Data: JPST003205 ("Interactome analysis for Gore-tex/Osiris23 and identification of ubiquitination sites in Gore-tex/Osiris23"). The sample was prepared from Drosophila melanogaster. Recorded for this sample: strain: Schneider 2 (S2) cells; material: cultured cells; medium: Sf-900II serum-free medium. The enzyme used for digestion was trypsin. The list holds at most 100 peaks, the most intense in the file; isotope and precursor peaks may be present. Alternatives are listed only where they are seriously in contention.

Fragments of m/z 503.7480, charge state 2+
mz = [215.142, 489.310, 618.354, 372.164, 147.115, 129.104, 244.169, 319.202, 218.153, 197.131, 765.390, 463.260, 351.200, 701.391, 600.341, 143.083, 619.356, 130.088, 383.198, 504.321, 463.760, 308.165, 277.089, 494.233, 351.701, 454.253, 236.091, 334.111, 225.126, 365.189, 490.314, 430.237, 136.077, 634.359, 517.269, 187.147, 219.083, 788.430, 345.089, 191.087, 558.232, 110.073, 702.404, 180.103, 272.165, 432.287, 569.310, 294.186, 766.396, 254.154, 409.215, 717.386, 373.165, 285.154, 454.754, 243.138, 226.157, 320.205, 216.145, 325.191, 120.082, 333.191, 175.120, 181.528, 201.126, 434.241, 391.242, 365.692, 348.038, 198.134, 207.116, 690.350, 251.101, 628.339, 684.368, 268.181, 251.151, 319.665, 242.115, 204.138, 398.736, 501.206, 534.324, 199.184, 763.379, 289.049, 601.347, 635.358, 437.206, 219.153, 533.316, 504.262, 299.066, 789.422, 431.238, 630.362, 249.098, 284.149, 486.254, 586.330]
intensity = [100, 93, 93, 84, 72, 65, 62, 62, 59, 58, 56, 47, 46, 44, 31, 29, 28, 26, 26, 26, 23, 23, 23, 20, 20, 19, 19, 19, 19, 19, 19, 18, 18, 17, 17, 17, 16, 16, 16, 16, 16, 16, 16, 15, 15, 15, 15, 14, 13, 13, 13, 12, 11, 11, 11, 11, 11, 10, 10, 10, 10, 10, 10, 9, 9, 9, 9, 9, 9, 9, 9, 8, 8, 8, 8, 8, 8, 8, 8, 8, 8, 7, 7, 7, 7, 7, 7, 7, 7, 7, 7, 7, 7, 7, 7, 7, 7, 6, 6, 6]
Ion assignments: y1-H2O at 129.104, y1-NH3 at 130.088, y1 at 147.115, a2 at 191.087, y2 at 204.138, b2 at 219.083, y4 at 430.237, y4 13C at 431.238, y5 at 517.269, y6 at 630.362, y7 at 717.386, y8 at 788.430
Sequence: SMASISPEGK, probability 0.90
Modified residues: none | Molecular formula: C41H71N11O16S | Calculated mass: 1005.4801 Da | Explained intensity: 14% | Backbone bonds with an ion: 7 of 9 | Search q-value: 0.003 | Observed mass: 1005.481 Da